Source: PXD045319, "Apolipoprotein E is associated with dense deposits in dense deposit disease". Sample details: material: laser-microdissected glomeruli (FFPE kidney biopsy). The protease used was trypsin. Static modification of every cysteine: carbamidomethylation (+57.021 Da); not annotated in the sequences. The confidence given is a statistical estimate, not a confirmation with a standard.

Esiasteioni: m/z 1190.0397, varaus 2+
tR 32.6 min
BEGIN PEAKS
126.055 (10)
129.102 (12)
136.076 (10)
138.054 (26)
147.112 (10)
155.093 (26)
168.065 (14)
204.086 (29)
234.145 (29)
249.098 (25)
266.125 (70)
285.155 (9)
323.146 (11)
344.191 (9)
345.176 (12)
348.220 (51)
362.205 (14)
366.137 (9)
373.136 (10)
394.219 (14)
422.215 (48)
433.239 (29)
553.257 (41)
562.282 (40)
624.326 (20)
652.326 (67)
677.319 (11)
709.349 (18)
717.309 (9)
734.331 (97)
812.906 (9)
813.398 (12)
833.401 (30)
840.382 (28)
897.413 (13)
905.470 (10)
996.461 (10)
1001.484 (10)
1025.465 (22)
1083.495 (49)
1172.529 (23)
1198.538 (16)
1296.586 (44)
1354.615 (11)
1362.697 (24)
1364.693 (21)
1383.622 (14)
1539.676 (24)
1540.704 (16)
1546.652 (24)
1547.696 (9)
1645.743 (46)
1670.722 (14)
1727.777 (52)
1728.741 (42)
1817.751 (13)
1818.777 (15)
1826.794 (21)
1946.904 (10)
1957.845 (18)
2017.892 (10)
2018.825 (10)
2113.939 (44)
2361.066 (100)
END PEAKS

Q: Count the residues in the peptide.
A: 22 residues in total.

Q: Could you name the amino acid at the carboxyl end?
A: It is lysine (K).

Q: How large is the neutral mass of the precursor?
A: The neutral mass is 2378.065 Da, from (m/z − 1.00728) × 2.

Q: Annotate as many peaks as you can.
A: 147.11 (y1), 234.15 (y2), 362.21 (y3), 433.24 (y4), 562.28 (y5), 677.32 (y6), 734.33 (y7), 833.40 (y8), 996.46 (y9), 1083.50 (y10), 1198.54 (y11), 1354.62 (y12), 1539.68 (y14), 1670.72 (y15), 1727.78 (y16), 1826.79 (y17), 1957.85 (y18), 2113.94 (y20), 266.13 (b2), 323.15 (b3), 422.22 (b4), 553.26 (b5), 652.33 (b6), 709.35 (b7), 840.38 (b8), 897.41 (b9), 1025.47 (b10), 1296.59 (b12), 1383.62 (b13), 1546.65 (b14), 1645.74 (b15), 2017.89 (b19), 129.10 (y1-H2O), 344.19 (y3-H2O), 345.18 (y3-NH3), 717.31 (y7-NH3), 249.10 (b2-NH3), 394.22 (a4), 624.33 (a6), 285.16 (int(QK[+27.9949])), 373.14 (int(GDEA)), 136.08 (Imm-Y)

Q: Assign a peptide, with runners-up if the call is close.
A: HQGVMVGMGQK[+27.9949]DSYVGDEAQSK (prob. 0.90)